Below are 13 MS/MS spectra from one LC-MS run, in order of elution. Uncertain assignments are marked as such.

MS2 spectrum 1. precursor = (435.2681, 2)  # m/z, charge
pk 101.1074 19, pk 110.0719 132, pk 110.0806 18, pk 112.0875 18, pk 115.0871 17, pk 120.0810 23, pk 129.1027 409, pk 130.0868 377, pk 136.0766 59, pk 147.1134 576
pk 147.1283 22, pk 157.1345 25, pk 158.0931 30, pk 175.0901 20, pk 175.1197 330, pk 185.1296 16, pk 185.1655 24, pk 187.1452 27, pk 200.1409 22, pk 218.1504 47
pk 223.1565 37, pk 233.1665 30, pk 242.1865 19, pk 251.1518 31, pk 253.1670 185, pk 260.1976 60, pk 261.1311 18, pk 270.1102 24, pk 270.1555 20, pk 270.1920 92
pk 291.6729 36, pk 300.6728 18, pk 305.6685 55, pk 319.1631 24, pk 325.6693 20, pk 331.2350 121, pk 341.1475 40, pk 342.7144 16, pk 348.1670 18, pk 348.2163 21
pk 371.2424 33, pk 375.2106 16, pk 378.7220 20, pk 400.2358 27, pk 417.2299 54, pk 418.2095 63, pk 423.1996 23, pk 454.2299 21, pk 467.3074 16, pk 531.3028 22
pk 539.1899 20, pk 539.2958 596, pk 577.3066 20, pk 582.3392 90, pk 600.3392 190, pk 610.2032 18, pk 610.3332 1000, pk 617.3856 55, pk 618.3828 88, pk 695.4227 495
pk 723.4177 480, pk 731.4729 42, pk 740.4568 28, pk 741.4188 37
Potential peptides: {"LRPGDAIK": 0.85}
Peaks accounted for: 610.3332 -> b6; 539.2958 -> b5; 147.1134 -> y1; 695.4227 -> a7; 723.4177 -> b7; 129.1027 -> y1-H2O; 130.0868 -> y1-NH3; 600.3392 -> y6; 253.1670 -> b2-NH3; 331.2350 -> y3; 270.1920 -> b2; 582.3392 -> a6; 260.1976 -> y2; 305.6685 -> b6^2+; 341.1475 -> int(PGDA); 157.1345 -> int(AI-CO); 270.1102 -> int(PGD); 454.2299 -> int(PGDAI); 378.7220 -> y7^2+; 242.1865 -> y2-H2O; 101.1074 -> immonium K; 112.0875 -> immonium R-NH3; 300.6728 -> y6^2+; 185.1296 -> int(AI)

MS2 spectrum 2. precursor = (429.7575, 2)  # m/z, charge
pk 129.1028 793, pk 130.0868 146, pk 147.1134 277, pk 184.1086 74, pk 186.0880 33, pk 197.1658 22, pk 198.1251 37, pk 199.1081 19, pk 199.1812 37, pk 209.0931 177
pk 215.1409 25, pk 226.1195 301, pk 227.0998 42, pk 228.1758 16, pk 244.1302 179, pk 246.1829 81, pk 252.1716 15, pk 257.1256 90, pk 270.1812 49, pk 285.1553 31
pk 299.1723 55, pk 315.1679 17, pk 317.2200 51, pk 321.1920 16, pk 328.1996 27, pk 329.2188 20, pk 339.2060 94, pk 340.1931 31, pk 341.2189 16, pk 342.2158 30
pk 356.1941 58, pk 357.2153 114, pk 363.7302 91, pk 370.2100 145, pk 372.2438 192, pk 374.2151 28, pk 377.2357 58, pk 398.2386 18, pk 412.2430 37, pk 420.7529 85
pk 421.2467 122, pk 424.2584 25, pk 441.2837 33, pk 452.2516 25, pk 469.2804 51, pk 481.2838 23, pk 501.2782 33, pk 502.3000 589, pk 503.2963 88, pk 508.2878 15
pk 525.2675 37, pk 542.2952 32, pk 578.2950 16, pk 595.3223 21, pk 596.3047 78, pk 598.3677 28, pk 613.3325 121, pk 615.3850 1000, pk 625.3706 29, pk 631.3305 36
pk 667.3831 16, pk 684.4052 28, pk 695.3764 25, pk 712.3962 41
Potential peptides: no peptide assigned

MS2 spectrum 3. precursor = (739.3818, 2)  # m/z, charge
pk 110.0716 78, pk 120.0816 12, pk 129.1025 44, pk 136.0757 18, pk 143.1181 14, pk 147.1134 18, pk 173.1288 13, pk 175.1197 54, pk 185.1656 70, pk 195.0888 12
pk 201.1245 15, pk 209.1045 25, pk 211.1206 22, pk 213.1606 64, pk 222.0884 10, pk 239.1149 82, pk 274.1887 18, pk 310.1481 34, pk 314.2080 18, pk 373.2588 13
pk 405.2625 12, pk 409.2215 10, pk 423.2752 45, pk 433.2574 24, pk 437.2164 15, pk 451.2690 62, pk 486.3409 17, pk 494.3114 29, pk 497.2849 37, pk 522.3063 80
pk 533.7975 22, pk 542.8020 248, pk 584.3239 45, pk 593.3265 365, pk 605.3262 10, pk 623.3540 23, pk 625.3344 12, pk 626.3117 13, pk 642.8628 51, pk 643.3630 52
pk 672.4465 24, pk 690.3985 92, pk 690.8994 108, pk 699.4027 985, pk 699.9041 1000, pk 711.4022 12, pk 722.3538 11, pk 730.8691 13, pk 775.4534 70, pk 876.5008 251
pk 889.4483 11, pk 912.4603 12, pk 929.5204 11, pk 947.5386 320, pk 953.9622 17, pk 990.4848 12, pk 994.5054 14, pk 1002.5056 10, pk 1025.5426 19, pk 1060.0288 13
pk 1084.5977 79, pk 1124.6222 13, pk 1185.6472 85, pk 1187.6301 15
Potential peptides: {"SIVGMTAETADQVR": 0.30}
Peaks accounted for: 175.1197 -> y1; 274.1887 -> y2; 201.1245 -> b2; 173.1288 -> a2; 990.4848 -> y9; 889.4483 -> y8

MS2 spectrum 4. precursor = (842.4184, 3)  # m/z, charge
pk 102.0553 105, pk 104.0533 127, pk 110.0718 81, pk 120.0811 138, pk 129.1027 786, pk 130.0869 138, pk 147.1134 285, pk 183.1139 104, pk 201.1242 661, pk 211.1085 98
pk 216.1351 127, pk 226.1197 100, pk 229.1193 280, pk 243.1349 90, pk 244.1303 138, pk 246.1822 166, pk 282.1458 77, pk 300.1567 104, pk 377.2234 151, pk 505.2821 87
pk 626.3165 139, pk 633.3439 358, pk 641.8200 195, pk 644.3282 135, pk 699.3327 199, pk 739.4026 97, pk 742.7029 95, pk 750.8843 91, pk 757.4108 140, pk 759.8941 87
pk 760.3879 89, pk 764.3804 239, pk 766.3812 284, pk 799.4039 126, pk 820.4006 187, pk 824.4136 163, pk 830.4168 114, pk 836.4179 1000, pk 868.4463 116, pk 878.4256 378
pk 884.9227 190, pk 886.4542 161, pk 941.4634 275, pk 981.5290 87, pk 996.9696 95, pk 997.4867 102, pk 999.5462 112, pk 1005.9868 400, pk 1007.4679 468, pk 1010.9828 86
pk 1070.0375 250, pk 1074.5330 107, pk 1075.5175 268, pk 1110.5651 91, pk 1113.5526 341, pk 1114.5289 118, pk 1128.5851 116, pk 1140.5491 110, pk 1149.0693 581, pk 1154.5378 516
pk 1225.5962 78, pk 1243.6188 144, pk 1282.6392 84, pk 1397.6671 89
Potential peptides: no peptide assigned

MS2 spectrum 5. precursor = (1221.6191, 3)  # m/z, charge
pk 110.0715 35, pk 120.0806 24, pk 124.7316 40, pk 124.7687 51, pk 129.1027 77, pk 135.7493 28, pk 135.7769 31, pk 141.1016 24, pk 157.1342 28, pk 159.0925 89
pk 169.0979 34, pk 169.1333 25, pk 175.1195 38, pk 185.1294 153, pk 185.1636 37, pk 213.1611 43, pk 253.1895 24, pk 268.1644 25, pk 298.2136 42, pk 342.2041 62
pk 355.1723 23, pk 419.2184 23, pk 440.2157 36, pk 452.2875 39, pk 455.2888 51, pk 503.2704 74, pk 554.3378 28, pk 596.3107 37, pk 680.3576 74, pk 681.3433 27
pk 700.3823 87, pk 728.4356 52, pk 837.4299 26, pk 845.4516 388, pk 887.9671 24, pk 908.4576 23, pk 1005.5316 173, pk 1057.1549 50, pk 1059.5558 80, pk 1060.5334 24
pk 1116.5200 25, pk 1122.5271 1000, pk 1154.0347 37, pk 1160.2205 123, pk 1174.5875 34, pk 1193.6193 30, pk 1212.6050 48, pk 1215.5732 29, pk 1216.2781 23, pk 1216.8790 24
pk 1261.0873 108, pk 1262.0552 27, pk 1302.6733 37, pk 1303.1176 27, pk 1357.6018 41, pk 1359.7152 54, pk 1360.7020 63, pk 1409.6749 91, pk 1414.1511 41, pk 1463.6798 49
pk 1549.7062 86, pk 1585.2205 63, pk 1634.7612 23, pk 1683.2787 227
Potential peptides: none found

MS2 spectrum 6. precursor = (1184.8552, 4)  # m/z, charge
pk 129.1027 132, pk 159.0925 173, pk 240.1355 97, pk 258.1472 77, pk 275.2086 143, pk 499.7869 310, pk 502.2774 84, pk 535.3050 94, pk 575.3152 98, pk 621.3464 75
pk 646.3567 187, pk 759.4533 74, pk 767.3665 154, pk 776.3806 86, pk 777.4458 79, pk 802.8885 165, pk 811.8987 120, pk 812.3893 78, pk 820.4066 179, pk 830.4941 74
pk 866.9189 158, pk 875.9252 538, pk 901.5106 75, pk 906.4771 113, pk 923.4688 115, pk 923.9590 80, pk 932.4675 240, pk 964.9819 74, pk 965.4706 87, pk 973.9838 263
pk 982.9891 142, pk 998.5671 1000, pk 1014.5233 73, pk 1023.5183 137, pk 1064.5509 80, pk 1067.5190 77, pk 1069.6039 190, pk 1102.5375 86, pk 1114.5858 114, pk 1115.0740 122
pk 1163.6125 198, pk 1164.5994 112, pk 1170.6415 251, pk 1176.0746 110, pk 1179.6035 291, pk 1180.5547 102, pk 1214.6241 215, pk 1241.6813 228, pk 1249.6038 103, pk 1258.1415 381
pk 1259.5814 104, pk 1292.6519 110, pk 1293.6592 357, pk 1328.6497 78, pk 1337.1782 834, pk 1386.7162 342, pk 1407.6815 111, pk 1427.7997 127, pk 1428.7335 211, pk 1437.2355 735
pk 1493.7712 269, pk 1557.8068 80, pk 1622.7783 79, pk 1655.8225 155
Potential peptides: unknown

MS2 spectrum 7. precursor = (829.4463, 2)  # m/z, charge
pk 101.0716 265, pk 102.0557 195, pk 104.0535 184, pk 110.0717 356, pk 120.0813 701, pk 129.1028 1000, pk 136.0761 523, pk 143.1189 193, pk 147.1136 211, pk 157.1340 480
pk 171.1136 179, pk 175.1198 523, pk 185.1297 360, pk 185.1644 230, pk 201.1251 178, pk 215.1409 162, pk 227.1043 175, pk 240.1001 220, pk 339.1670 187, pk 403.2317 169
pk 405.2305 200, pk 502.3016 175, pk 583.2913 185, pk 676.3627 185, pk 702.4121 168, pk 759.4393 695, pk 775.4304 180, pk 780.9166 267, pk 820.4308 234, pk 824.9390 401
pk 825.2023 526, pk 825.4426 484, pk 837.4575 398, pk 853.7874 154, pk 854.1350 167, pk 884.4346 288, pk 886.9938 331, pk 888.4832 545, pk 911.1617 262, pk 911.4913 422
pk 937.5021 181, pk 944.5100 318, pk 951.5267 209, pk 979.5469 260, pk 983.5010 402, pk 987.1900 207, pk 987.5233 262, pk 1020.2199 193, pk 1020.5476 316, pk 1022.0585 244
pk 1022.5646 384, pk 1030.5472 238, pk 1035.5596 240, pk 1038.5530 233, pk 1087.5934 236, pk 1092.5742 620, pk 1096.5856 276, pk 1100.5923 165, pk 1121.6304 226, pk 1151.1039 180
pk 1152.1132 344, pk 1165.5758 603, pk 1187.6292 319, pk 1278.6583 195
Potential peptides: {"KGKFYGPFTSAK(ac)ER": 0.15, "K(ac)GKFYGPFTSAKER": 0.10}
Peaks accounted for, taking the likeliest candidate: 120.0813 -> immonium F; 175.1198 -> y1; 136.0761 -> immonium Y; 820.4308 -> prec-H2O^2+; 102.0557 -> immonium E; 143.1189 -> immonium K(ac)
Likely also present: AIEEPLRQIASNAGFEGSIVVER [z=3] - 185.1297 -> b2; 403.2317 -> y3; 502.3016 -> y4; 702.4121 -> y6; 759.4393 -> y7; 888.4832 -> y8; 1092.5742 -> y10; 1121.6304 -> b10

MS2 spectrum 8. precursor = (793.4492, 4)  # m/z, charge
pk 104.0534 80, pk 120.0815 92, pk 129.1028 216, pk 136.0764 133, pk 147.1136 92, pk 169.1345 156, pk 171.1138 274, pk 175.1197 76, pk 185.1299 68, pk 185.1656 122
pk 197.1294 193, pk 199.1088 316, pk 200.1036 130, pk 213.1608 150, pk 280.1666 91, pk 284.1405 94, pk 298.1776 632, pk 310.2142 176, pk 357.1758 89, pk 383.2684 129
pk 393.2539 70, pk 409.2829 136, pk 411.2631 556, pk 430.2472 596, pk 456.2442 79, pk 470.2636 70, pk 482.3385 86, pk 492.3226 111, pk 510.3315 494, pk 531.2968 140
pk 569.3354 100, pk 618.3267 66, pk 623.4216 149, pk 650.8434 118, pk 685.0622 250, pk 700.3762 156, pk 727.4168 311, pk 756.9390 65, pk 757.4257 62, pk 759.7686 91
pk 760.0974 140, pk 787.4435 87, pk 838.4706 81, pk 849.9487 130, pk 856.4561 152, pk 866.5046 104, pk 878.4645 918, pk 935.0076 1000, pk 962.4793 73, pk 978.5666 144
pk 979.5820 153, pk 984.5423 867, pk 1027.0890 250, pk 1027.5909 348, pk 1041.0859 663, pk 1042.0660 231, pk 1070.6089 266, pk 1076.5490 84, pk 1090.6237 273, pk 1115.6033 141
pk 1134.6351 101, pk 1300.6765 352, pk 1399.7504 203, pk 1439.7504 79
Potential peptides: {"AQLGIGISYQSPPAISGVRLETMINAISKR": 0.60}
Peaks accounted for: 1027.5909 -> y19^2+ isotope; 1070.6089 -> y20^2+; 1027.0890 -> y19^2+; 685.0622 -> y19^3+; 978.5666 -> y18^2+; 136.0764 -> immonium Y; 200.1036 -> b2; 1134.6351 -> y21^2+; 104.0534 -> immonium M; 175.1197 -> y1; 756.9390 -> y13-H2O^2+; 757.4257 -> y13-NH3^2+
Likely also present: TPVLVLGDAIVGQMKEPVTPWK [z=3] - 147.1136 -> y1; 199.1088 -> b2; 298.1776 -> b3; 411.2631 -> b4; 430.2472 -> y3; 510.3315 -> b5; 531.2968 -> y4; 727.4168 -> y6; 856.4561 -> y7; 866.5046 -> b9; 979.5820 -> b10; 1115.6033 -> y9; 1300.6765 -> y11; 1399.7504 -> y12

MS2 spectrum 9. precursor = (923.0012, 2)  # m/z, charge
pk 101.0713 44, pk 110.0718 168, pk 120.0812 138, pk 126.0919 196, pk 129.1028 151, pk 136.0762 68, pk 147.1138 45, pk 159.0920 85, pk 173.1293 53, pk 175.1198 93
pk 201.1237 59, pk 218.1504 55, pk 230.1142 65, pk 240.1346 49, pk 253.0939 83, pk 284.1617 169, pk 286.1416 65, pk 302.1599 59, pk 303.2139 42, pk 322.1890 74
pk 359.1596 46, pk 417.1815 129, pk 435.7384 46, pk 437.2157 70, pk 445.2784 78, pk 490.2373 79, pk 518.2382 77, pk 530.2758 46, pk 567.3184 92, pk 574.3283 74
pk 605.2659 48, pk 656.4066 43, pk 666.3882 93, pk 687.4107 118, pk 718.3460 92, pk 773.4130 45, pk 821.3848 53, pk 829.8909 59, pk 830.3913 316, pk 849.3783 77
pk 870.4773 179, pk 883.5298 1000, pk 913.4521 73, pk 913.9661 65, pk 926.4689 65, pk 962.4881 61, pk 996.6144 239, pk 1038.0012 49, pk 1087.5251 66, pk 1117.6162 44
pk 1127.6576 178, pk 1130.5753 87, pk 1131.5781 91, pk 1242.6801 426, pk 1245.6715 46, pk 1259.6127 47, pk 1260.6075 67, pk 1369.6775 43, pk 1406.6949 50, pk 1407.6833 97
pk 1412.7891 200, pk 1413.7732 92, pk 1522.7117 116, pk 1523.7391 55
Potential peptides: {"ISTMK(ac)DMLPVLEQVAK": 0.99}
Peaks accounted for: 883.5298 -> y8; 1242.6801 -> y11; 996.6144 -> y9; 1412.7891 -> y12; 126.0919 -> immonium K(ac)-NH3; 1127.6576 -> y10; 284.1617 -> b3-H2O; 129.1028 -> y1-H2O; 417.1815 -> int(MK(ac)D); 687.4107 -> y6; 666.3882 -> int(PVLEQV); 567.3184 -> int(PVLEQ); 718.3460 -> b6; 490.2373 -> int(STMK(ac)); 445.2784 -> y4; 849.3783 -> b7; 574.3283 -> y5; 286.1416 -> int(K(ac)D); 201.1237 -> b2; 218.1504 -> y2; 173.1293 -> a2; 147.1138 -> y1; 101.0713 -> immonium Q

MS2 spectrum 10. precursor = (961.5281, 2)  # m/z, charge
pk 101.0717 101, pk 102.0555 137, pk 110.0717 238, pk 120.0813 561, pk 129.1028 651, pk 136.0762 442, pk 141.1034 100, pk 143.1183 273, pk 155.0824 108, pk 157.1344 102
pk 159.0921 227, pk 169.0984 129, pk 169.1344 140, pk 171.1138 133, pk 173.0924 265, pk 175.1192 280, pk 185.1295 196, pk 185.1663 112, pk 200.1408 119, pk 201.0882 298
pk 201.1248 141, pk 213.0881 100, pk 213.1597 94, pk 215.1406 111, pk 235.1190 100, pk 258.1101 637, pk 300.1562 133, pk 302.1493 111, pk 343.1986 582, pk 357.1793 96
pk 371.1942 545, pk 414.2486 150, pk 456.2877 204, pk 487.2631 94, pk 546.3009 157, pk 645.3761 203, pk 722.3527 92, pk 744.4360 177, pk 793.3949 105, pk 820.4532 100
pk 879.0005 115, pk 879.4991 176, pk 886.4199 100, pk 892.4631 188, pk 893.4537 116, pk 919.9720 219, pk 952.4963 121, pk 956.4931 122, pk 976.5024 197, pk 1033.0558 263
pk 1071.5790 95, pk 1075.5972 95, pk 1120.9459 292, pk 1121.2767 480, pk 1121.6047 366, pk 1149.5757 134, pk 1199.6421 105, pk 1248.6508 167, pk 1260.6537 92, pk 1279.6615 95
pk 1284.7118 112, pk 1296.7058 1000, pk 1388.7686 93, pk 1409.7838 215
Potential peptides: not identified

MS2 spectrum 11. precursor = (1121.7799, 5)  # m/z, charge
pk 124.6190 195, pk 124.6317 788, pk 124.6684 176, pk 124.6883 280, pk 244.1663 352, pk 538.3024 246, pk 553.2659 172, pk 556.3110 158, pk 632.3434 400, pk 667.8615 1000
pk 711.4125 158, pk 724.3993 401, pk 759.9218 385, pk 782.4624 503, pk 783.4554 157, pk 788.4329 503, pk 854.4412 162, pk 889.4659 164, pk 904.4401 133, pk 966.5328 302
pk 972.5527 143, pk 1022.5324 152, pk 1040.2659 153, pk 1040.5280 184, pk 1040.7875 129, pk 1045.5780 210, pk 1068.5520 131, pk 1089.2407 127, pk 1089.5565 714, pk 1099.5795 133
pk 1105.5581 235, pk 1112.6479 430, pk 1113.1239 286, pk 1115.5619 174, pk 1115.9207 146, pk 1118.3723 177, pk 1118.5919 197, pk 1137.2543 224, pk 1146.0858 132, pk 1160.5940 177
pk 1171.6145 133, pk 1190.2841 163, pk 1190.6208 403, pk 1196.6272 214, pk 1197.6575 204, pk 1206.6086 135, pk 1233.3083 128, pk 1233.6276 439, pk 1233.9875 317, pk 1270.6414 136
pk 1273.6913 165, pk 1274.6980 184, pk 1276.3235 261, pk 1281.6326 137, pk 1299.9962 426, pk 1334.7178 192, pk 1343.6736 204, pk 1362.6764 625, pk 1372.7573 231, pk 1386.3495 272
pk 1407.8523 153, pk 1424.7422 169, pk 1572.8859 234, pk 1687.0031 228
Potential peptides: not identified
Several fragments fit a peptide of similar m/z: AGAVGTVISLVDIMQKLELQR [z=2] - 556.3110 -> b7; 1045.5780 -> y8; 1273.6913 -> y10; 1372.7573 -> y11; 1572.8859 -> y13

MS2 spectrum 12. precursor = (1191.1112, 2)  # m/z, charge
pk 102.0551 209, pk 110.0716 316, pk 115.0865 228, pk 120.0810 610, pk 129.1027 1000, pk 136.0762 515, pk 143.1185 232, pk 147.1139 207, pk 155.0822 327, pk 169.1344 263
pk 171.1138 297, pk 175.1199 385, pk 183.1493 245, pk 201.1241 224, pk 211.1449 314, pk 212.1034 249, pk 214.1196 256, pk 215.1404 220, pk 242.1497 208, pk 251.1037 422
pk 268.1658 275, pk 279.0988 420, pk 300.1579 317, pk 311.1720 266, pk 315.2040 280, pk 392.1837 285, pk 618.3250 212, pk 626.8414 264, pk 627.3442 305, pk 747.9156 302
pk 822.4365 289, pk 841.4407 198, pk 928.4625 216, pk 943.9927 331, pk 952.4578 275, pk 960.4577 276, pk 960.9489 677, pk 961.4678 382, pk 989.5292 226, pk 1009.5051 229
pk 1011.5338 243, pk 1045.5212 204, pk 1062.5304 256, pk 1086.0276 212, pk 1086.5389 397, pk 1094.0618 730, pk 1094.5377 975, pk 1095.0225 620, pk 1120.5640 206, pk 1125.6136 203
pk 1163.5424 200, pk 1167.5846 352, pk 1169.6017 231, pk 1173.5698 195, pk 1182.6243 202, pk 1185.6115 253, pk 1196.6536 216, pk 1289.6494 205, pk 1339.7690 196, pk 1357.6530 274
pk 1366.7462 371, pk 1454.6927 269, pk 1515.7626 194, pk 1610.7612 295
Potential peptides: no reliable match

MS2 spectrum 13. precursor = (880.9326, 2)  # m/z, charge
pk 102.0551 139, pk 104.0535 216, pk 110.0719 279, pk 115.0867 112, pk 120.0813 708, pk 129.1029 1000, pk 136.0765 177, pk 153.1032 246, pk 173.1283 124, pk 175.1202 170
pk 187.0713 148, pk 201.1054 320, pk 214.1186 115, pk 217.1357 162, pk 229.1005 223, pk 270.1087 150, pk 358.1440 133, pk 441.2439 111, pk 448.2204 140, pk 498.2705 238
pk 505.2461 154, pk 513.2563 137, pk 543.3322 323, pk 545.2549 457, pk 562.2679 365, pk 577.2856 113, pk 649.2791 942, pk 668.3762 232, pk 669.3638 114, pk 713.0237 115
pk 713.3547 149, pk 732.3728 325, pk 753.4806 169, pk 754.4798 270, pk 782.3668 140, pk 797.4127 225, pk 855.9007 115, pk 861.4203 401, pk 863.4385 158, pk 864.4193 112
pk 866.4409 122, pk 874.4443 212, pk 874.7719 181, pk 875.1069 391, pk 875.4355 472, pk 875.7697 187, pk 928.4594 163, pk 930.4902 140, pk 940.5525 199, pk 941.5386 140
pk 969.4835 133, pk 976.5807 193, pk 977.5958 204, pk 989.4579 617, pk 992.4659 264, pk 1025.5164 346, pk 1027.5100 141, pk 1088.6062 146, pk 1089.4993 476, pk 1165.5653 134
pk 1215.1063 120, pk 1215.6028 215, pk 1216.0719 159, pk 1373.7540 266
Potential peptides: no peptide assigned

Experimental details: Species in the dataset: Nitratidesulfovibrio vulgaris str. Hildenborough and Methanococcus maripaludis S2. Cleaved with trypsin. Setup: Orbitrap Exploris 480, HCD.